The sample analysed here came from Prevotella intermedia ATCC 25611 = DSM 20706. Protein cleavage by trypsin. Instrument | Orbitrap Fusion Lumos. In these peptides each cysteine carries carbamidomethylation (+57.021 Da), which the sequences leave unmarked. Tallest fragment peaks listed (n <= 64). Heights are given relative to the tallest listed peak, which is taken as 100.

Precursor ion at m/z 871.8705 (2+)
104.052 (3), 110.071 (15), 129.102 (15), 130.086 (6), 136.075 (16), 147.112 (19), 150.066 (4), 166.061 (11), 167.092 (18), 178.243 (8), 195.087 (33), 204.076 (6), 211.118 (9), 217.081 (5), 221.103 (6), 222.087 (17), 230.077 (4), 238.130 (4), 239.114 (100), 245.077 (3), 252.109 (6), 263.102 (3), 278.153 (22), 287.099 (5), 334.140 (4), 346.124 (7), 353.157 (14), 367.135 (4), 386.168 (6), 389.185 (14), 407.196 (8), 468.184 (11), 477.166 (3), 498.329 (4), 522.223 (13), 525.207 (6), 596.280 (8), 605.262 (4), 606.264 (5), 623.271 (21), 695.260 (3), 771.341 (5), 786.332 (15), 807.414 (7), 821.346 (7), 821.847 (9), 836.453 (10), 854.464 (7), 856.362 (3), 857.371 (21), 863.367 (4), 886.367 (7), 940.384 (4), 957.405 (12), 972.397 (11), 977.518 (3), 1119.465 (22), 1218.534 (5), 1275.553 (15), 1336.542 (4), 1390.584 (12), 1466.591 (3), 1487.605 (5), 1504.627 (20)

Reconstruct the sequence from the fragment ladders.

With a charge of 2+, the precursor at m/z 871.8705 amounts to 1741.726 Da as a neutral molecule.

Here is the y series, read from the C-terminus and starting from water plus a proton (19.018):
y1 147.112: +128.094 = K
y2 278.153: +131.041 = M
y3 407.196: +129.043 = E
y4 522.223: +115.027 = D
y5 623.271: +101.048 = T
y6 786.332: +163.061 = Y
y7 857.371: +71.039 = A
y8 972.397: +115.026 = D
y9 1119.465: +147.068 = F
y10 1218.534: +99.069 = V
y11 1275.553: +57.019 = G
y12 1390.584: +115.031 = D
y13 1504.627: +114.043 = N
From the final y ion to the whole peptide (MH+): 238.11 = a gap consistent with H + T

b ladder (N-terminus first), start = proton (1.007):
b2 239.114: +238.107 = a gap consistent with H + T
b3 353.157: +114.043 = N
b4 468.184: +115.027 = D
b5 525.207: +57.023 = G
b7 771.341: +246.134 = a gap consistent with F + V
b8 886.367: +115.026 = D
b9 957.405: +71.038 = A
b? 1336.542: +379.137 = a gap that this step does not resolve
Taking water and the last b ion from MH+ leaves 388.18 = a gap that this step does not resolve

So far the sequence reads <gap 238.107>NDGVFDAYTDEMK, with masses in place of the unread parts.

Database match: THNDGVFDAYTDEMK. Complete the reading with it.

238.107 Da is TH, whose residues add up to 238.107.
Its calculated mass is 1741.725 Da, and the precursor gives 1741.726.

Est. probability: 99%
Ion assignments: 239.114: b2, 278.153: y2, 1119.465: y9, 623.271: y5, 857.371: y7, 1504.627: y13, 147.112: y1, 136.075: imm. Y, 786.332: y6, 1275.553: y11, 110.071: imm. H, 129.102: y1-H2O, 389.185: y3-H2O, 353.157: b3, 522.223: y4, 957.405: b9, 1390.584: y12, 972.397: y8, 468.184: b4, 211.118: a2, 821.847: y14++ M+1, 407.196: y3, 346.124: internal TDE, 886.367: b8, 821.346: y14++, 130.086: y1-NH3, 525.207: b5, 252.109: internal HN, 221.103: b2-H2O, 386.168: internal NDGV, 1218.534: y10, 771.341: b7, 1487.605: y13-NH3, 606.264: b6-H2O, 287.099: internal NDG, 217.081: internal TD, 334.140: internal FDA, 940.384: b9-NH3, 1336.542: b12, 230.077: internal ND, 605.262: y5-H2O, 367.135: internal HND, 245.077: internal DE, 477.166: internal TDEM, 104.052: imm. M, 263.102: internal FD